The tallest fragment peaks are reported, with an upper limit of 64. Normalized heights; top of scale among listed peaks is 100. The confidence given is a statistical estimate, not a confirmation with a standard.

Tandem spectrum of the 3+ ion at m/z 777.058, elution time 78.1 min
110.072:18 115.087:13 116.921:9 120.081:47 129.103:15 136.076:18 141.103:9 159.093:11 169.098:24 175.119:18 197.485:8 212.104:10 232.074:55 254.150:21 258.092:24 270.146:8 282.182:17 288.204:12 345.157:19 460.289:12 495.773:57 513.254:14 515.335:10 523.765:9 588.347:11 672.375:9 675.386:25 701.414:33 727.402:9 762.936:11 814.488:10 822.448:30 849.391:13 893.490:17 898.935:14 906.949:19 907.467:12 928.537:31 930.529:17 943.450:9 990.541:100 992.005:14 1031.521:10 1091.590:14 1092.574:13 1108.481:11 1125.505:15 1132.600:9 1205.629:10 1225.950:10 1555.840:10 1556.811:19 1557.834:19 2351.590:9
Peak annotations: 120.08 -> immonium F | 169.10 -> b2-18 | 175.12 -> y1 | 270.15 -> TPA internal | 282.18 -> b3-18 | 460.29 -> y4 | 495.77 -> y9^2 | 588.35 -> y5 | 675.39 -> y6 | 822.45 -> y7 | 849.39 -> b7 | 893.49 -> y8 | 990.54 -> y9 | 1091.59 -> y10 | 1108.48 -> b9-17 | 1125.51 -> b9
Plausible peptides:
1. VSLFQNC[+57.0215]FELTPAFSQLTAR - almost certain, 99%
PTMs: carbamidomethylation on C7
Elemental formula: C105H161N27O31S
Monoisotopic mass: 2328.1573 Da
Precursor neutral mass: 2328.152 Da
Order not shown by the fragments: V1-C7, F8-E9, L17-A19

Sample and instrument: Sample species: Homo sapiens. Sample conditions: material: cell lysate affinity pull-down. enzyme=trypsin. Acquisition details: instrument Q Exactive Plus, fragmentation HCD.